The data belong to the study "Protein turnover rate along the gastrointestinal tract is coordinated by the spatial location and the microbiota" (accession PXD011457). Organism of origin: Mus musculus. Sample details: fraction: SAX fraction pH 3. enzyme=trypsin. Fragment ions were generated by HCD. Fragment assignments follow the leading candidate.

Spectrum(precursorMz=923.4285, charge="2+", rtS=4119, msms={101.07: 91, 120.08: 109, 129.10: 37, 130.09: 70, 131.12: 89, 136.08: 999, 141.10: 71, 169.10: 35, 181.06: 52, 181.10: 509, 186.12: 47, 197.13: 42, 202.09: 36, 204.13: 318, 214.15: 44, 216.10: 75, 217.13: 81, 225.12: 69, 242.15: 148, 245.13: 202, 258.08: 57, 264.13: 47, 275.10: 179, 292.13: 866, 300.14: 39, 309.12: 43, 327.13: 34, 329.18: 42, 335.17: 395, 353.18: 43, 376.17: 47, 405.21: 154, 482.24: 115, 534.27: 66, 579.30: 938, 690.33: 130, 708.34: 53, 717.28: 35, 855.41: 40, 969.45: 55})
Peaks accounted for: 204.13 (y(1)), 335.17 (y(2)), 482.24 (y(3)), 579.30 (y(4)), 708.34 (y(5)), 855.41 (y(6)), 969.45 (y(7)), 292.13 (b(2)), 405.21 (b(3)), 186.12 (y(1)-18), 690.33 (y(5)-18), 275.10 (b(2)-17), 264.13 (a(2)), 214.15 (int(QL-28)), 216.10 (int(QS)), 217.13 (int(PF-28)), 242.15 (int(QL)), 245.13 (int(PF)), 329.18 (int(LQS)), 376.17 (int(PFM)), 101.07 (imm. Q), 120.08 (imm. F), 136.08 (imm. Y)
Candidates, best first:
#1 YQLQSQENFEPFMK(cam) 65%
#2 YQLQSQENFEPFM(cam)K 10%
Localization is not certain.
Neutral mass: 1844.842 Da